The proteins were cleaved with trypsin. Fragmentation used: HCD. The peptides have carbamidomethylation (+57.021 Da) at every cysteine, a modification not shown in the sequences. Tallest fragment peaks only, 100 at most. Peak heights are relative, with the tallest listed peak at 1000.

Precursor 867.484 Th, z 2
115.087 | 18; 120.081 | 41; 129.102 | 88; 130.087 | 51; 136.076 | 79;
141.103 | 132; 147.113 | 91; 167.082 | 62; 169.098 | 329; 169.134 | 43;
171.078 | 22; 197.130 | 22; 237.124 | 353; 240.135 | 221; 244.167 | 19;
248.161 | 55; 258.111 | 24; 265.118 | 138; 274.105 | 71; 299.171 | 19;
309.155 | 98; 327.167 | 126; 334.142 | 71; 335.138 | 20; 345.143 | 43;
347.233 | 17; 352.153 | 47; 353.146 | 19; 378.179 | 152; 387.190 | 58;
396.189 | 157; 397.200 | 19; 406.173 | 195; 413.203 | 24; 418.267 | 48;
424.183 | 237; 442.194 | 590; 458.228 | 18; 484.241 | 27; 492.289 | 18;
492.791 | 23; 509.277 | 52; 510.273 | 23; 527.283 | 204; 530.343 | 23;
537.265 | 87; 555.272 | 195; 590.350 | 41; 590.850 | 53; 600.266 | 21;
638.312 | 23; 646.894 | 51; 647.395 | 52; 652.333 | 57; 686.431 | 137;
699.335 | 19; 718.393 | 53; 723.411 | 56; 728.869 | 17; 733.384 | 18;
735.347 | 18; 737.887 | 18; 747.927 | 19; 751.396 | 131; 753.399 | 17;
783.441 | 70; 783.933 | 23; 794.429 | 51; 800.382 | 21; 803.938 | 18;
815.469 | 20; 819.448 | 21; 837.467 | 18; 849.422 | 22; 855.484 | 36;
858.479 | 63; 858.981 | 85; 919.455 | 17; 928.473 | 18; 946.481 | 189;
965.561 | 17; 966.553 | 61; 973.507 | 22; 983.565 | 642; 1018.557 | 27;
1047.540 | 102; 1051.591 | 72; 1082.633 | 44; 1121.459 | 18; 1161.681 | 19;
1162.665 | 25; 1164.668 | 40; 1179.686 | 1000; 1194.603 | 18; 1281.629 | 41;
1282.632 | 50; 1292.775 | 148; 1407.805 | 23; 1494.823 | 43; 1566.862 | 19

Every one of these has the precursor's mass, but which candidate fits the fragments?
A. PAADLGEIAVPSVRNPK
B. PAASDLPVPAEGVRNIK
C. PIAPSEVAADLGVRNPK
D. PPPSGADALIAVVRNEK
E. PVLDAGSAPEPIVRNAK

B fits best.

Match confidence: very strong
Explained peaks: y1-H2O at 129.102, y1-NH3 at 130.087, a2 at 141.103, y1 at 147.113, b2 at 169.098, internal PV-CO at 169.134, internal PV at 197.130, b3 at 240.135, internal AEG at 258.111, internal ASD at 274.105, a4 at 299.171, b4-H2O at 309.155, b4 at 327.167, internal AASD at 345.143, internal ASDL at 387.190, internal SDLP at 413.203, b5-H2O at 424.183, b5 at 442.194, y9++ at 492.289, a6 at 527.283, y4 at 530.343, b6-H2O at 537.265, b6 at 555.272, y11++ at 590.350, y11++ isotope at 590.850, y12++ at 646.894, y12++ isotope at 647.395, b7 at 652.333, y6 at 686.431, b8-H2O at 733.384, b15++ at 737.887, y14++ at 747.927, b8 at 751.396, y15++ at 783.441, b16++ at 794.429, y7 at 815.469, precursor-H2O++ at 858.479, precursor-NH3++ at 858.981, y9-H2O at 965.561, y9-NH3 at 966.553, y9 at 983.565, y10 at 1082.633, y11-H2O at 1161.681, y11-NH3 at 1162.665, y11 at 1179.686, y12 at 1292.775, y13 at 1407.805, y14 at 1494.823